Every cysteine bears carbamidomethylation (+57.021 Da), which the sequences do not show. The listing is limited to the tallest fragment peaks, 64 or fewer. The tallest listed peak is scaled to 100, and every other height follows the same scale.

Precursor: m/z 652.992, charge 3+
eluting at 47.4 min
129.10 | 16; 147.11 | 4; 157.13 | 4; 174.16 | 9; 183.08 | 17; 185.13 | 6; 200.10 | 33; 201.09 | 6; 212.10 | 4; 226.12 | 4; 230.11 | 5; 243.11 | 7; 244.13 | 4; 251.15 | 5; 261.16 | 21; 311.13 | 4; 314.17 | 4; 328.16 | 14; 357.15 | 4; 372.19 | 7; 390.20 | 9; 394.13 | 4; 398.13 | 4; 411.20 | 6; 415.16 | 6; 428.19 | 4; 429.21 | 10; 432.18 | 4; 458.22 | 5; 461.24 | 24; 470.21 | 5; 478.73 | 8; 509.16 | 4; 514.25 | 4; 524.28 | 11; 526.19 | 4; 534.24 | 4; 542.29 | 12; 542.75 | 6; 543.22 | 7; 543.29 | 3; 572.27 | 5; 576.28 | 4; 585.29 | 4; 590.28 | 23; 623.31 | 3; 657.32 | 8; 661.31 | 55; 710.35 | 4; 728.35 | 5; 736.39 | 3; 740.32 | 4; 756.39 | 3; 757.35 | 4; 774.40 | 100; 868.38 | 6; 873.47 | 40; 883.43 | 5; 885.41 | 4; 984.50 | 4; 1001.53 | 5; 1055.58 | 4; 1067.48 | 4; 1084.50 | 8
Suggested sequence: AQQTLDANNQVLAEAENK (99%)
Matched intensity: 82%; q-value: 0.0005; Measured neutral mass: 1955.954 Da
Interpreted peaks: [(147.11, "y(1)"), (261.16, "y(2)"), (390.20, "y(3)"), (461.24, "y(4)"), (590.28, "y(5)"), (661.31, "y(6)"), (774.40, "y(7)"), (873.47, "y(8)"), (1001.53, "y(9)"), (200.10, "b(2)"), (328.16, "b(3)"), (429.21, "b(4)"), (542.29, "b(5)"), (657.32, "b(6)"), (728.35, "b(7)"), (1084.50, "b(10)"), (129.10, "y(1)-H2O"), (244.13, "y(2)-NH3"), (372.19, "y(3)-H2O"), (572.27, "y(5)-H2O"), (756.39, "y(7)-H2O"), (984.50, "y(9)-NH3"), (183.08, "b(2)-NH3"), (311.13, "b(3)-NH3"), (411.20, "b(4)-H2O"), (524.28, "b(5)-H2O"), (710.35, "b(7)-H2O"), (1067.48, "b(10)-NH3"), (157.13, "int LA-CO"), (185.13, "int LA"), (201.09, "int AE"), (212.10, "int QT-H2O"), (230.11, "int QT"), (243.11, "int NQ"), (314.17, "int LAE"), (357.15, "int NNQ"), (415.16, "int DANN"), (428.19, "int ANNQ"), (458.22, "int QTLD")]

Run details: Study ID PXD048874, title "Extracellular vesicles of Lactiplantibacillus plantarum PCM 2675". Proteins carried in extracellular vesicles of the probiotic Lactiplantibacillus plantarum PCM 2675 were identified by shotgun proteomics. Vesicles were isolated from cells grown on MRS agar, and two biological replicates were analysed; there is no comparison group in this dataset. Sample conditions: organism: Lactiplantibacillus plantarum; strain: PCM 2675; material: extracellular vesicles; medium: MRS agar. Proteins were cut into peptides with trypsin. Analysis was carried out on Q Exactive HF.